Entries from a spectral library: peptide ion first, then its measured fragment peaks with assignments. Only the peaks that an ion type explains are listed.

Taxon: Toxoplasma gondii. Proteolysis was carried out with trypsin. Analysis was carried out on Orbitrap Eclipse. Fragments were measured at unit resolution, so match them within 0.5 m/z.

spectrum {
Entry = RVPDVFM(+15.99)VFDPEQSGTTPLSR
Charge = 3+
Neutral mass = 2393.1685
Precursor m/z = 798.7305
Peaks
120.08 | 33 "immonium F"
175.12 | 21 "y1"
375.19 | 24 "y3"
431.49 | 36 "b7^2"
472.38 | 37 "y4"
586.99 | 31 "y11^2"
714.45 | 33 "b6"
731.53 | 43 "y7"
767.58 | 25 "y14^2"
818.60 | 39 "y8"
861.59 | 33 "b7"
862.53 | 23 "b7+i"
960.60 | 28 "b8"
1010.53 | 100 "b18^2"
1172.72 | 53 "y11"
1173.68 | 31 "y11+i"
1222.69 | 34 "b10"
1223.67 | 28 "b10+i"
}
Probability correct: 0.99

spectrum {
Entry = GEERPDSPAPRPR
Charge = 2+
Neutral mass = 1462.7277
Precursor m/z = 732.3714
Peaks
272.23 | 6 "y2"
390.80 | 3 "y7^2"
472.27 | 9 "b4"
574.97 | 8 "y10^2"
630.65 | 10 "y11-H2O^2"
639.58 | 35 "y11^2"
684.40 | 33 "b6"
685.38 | 9 "b6+i"
693.37 | 5 "y6"
723.71 | 100 "prec-H2O^2"
763.54 | 4 "y7-NH3"
780.49 | 25 "y7"
781.59 | 7 "y7+i"
992.55 | 6 "y9"
}
Probability correct: 0.99

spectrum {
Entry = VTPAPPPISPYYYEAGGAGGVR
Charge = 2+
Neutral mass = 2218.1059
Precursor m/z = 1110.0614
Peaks
201.09 | 4 "b2"
280.22 | 5 "b3-H2O"
298.24 | 5 "b3"
573.37 | 3 "y7"
644.45 | 4 "y8"
724.10 | 2 "y14^2"
829.22 | 7 "y16^2"
877.65 | 74 "y17^2"
926.24 | 100 "y18^2"
936.63 | 5 "y10"
1010.23 | 2 "y20^2"
1099.76 | 3 "y11"
1101.12 | 3 "prec-H2O^2"
1359.76 | 18 "y13"
1360.73 | 8 "y13+i"
1446.77 | 10 "y14"
1447.84 | 5 "y14+i"
1559.98 | 2 "y15"
1656.94 | 14 "y16"
1658.01 | 7 "y16+i"
1753.96 | 11 "y17"
1754.98 | 5 "y17+i"
1851.01 | 13 "y18"
1852.04 | 8 "y18+i"
}
Probability correct: 0.99